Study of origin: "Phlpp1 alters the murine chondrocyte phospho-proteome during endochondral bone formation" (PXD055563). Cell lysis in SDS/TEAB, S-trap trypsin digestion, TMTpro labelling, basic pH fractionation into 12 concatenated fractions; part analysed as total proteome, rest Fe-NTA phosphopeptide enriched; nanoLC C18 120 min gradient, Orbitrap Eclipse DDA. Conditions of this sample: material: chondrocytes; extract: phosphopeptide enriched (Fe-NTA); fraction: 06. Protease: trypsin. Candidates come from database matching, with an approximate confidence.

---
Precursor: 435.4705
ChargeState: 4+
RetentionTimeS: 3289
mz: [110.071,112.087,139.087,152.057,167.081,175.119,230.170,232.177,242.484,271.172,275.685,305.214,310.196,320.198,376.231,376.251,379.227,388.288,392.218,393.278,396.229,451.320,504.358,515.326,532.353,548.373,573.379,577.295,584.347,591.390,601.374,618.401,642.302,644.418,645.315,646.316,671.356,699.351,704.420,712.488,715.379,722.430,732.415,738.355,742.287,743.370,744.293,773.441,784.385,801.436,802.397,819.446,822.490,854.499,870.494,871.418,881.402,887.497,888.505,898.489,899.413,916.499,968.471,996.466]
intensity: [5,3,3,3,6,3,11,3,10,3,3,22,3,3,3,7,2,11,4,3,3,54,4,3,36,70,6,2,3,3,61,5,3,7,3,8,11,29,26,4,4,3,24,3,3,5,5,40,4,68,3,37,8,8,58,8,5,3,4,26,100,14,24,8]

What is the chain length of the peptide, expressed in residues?
The peptide has 9 residues.

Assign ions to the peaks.
899.41 [b5-H3PO4], 548.37 [y2], 601.37 [b3-H3PO4], 451.32 [y1], 532.35 [b2], 699.35 [b3], 732.42 [b4-H3PO4], 305.21 [tag ion], 671.36 [a3], 996.47 [b6-H3PO4], 376.25 [b1], 504.36 [a2], 515.33 [b2-NH3], 112.09 [imm R-NH3]

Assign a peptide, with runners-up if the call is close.
[TMTpro]-ARS[Phospho]MS[Phospho]PPPK[TMTpro]
Est. probability: 99%
Not ruled out: -

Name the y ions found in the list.
y1 and y2.